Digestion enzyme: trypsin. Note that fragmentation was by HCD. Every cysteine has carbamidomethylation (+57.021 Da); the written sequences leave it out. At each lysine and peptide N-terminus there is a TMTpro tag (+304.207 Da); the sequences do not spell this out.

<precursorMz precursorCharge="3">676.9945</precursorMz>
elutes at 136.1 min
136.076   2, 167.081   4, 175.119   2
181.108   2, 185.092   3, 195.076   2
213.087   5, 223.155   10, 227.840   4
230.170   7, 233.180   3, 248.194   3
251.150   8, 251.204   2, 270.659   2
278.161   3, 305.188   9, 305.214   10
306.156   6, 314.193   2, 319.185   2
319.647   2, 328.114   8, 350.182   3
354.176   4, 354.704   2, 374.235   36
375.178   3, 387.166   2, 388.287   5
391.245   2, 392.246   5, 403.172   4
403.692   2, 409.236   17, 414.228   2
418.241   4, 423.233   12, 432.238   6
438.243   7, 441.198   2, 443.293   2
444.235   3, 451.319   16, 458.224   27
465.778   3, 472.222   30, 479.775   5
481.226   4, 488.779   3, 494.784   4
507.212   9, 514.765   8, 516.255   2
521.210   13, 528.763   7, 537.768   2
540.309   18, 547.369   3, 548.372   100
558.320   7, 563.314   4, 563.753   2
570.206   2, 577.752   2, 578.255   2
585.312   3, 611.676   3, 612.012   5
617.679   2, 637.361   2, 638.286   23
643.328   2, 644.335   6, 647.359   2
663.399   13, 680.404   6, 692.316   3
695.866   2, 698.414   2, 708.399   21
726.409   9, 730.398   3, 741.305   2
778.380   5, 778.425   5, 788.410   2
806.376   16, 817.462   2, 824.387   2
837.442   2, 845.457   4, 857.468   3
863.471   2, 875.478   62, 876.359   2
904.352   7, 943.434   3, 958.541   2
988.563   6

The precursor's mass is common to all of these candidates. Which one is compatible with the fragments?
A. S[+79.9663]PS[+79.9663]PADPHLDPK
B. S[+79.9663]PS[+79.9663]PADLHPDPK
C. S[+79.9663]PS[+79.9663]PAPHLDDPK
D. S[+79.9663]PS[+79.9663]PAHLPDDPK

Pick D, S[+79.9663]PS[+79.9663]PAHLPDDPK.

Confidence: 99%
Ions assigned: y2 at 548.372; y5 at 875.478; b3-H3PO4 at 638.286; b5-H3PO4 at 806.376; y1 at 451.319; b6 2+ at 521.210; y3 at 663.399; cleaved tag at 305.214; int(HL-CO) at 223.155; int(HL) at 251.150; int(PDD) at 328.114; b7-H3PO4 2+ at 528.763; b5 at 904.352; y5 2+ at 438.243; int(PAH) at 306.156; precursor-H3PO4 3+ at 644.335; y6 at 988.563; y4 at 778.425; int(PD) at 213.087; y6 2+ at 494.784; y7 2+ at 563.314; b6-H3PO4 at 943.434; y11-H3PO4 2+ at 730.398; b10-H3PO4 2+ at 692.316; y5-H2O at 857.468; int(PD-CO) at 185.092; int(LPDD) at 441.198; int(PS[+79.9663]PAH) at 570.206; b7 2+ isotope at 578.255; y9 2+ at 647.359; b10 2+ at 741.305; a5 at 876.359; b7 2+ at 577.752